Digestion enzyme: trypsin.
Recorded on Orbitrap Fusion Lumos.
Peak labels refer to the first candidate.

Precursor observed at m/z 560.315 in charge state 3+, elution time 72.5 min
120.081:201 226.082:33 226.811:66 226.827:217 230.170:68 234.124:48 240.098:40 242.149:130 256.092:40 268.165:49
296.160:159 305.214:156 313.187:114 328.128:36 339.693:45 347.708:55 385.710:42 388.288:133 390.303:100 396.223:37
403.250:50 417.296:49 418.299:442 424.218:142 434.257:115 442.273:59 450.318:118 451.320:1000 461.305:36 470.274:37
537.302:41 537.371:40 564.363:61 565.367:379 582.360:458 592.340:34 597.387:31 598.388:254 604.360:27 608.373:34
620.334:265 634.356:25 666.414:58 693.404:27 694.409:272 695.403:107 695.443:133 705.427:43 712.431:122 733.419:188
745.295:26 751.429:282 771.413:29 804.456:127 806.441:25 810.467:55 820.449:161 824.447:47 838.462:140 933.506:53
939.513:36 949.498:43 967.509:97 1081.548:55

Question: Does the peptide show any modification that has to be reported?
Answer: Yes (a TMTpro tag on the N-terminus and a TMTpro tag on K9).

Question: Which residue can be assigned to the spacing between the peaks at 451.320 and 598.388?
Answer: Difference 147.068, in line with phenylalanine (F) (residue mass 147.068).

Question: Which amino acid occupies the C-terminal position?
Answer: K, lysine.

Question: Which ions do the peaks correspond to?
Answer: 451.320: y1+ +K[TMTpro] | 598.388: y2+ +F | 712.431: y3+ +N | 418.299: b1+ +[TMTpro]-L | 565.367: b2+ +F | 694.409: b3+ +E | 751.429: b4+ +G | 838.462: b5+ +S | 967.509: b6+ +E | 1081.548: b7+ +N | 695.403: y3-NH3+ | 824.447: y4-NH3+ | 733.419: b4-H2O+ | 820.449: b5-H2O+ | 949.498: b6-H2O+ | 390.303: a1+ | 537.371: a2+ | 666.414: a3+ | 810.467: a5+ | 939.513: a6+ | 120.081: immonium F | 305.214: tag ion

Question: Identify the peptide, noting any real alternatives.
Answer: [TMTpro]-LFEGSENFK[TMTpro]
Confidence: high, 99%
Close rivals: none

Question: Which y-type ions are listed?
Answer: y1, y2 and y3.

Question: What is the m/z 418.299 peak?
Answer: The ion b1+ gives the peak at m/z 418.299; it corresponds to the first residue (L), charge 1+.

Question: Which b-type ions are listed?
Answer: b1, b2, b3, b4, b5, b6 and b7.